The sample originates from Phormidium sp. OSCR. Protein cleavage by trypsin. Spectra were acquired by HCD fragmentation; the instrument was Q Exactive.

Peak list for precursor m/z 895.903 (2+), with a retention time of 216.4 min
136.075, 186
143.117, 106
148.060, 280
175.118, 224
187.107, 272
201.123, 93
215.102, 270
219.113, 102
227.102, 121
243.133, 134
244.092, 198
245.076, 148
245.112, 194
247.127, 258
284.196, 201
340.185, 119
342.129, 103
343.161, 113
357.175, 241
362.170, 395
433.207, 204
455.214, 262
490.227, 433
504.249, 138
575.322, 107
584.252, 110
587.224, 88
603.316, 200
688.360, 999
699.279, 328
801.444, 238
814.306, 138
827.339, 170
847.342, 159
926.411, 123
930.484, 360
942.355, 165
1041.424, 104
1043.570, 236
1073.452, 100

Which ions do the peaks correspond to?
y1 148.060
y2 247.127
y9 1073.452
b2 215.102
b3 362.170
b4 433.207
b5 490.227
b6 603.316
y3-H2O 357.175
a2 187.107
int(PEL) 340.185
int(DPE) 342.129
int(DQV) 343.161
int(IDPE) 455.214
int(PELDE) 584.252
int(PELDED) 699.279

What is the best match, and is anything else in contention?
1. DVFAGIDPELDEDQVE | 99%

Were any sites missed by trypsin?
There are none.

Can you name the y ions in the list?
y1, y2 and y9.

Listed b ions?
b2, b3, b4, b5 and b6.

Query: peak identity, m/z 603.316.
m/z 603.316 is due to b6, that is, the first 6 residues (DVFAGI), charge 1+.